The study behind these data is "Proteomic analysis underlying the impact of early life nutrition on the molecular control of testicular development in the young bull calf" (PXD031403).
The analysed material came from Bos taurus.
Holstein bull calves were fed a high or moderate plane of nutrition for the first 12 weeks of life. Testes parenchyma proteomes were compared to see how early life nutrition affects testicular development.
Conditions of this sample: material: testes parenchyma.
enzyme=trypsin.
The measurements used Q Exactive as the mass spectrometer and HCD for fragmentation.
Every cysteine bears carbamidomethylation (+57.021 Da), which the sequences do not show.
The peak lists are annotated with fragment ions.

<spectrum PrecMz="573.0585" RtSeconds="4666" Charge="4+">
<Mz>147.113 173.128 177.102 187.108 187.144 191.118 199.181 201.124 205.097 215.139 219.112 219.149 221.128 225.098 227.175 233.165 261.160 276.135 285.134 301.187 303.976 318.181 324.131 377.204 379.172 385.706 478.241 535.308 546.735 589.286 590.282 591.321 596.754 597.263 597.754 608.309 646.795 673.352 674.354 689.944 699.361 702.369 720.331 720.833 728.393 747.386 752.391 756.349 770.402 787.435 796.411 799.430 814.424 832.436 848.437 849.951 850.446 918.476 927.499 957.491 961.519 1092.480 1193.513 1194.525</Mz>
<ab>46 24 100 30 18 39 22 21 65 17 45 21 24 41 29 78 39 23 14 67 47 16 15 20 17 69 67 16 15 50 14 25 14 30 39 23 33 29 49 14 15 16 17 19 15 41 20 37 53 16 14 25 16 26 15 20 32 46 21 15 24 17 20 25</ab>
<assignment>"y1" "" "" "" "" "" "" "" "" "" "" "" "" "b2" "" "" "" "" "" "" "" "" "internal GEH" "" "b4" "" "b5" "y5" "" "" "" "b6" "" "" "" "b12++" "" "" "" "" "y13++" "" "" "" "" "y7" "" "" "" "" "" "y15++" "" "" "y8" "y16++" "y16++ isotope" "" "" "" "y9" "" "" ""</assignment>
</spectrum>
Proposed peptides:
1. HSPGVITSLGEHILTPDSSLTK | 99%
Modifications: none
Molecular formula: C100H165N27O34
Calculated monoisotopic mass: 2288.2012 Da
Mass error: +1.6 ppm
Bond coverage: 12 of 21
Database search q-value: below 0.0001
Source protein: Microtubule associated protein 1A (MAP1A, A0A3Q1M9Z4)
Residues: 1536-1557
Protein's organism: Bos taurus
Precursor neutral mass: 2288.205 Da
Stretches of unproven order: H1-S2, P3-G4, S8-L9, G10-H12, P16-D17, S18-T21
Likely interfering peptide: LFIFHSSLPTAEAPGK/3 at m/z 572.31, with b2 261.160, y3 301.187, y7 673.352, y8 770.402, b7 832.436